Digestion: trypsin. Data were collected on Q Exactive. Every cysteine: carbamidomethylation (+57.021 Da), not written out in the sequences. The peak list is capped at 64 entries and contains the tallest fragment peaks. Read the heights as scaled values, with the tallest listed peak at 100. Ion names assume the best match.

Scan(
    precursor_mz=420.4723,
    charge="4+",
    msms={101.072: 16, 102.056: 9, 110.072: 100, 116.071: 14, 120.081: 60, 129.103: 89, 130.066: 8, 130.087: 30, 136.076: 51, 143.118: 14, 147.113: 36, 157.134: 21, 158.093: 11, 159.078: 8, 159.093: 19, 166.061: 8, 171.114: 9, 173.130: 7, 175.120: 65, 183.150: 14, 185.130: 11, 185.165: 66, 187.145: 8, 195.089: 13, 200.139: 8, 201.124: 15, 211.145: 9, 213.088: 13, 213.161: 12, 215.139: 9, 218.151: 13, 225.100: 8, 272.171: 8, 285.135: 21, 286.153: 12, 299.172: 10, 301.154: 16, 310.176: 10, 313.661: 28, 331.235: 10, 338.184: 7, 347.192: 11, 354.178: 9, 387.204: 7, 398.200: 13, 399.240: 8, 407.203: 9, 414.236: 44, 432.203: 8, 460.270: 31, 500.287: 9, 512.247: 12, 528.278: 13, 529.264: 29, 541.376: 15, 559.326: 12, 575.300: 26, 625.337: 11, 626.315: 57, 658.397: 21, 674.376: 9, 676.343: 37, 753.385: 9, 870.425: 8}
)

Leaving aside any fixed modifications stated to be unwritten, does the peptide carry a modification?
Nope.

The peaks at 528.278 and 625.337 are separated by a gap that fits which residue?
A residue mass of 97.053, that of proline (P), matches the observed gap of 97.059.

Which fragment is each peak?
{"y1": 175.120, "y3": 460.270, "y4": 575.300, "y5": 676.343, "y6 2+": 407.203, "y7": 870.425, "b3": 399.240, "b4": 528.278, "b5": 625.337, "y1-NH3": 158.093, "y6-H2O 2+": 398.200, "a2": 215.139, "a4": 500.287, "int EREP": 512.247, "imm(E)": 102.056, "imm(H)": 110.072, "imm(W)": 159.093}

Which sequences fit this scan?
LEREPLAGHTDWVR
Certainty: 0.99

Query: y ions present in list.
y1, y3, y4, y5, y6 and y7.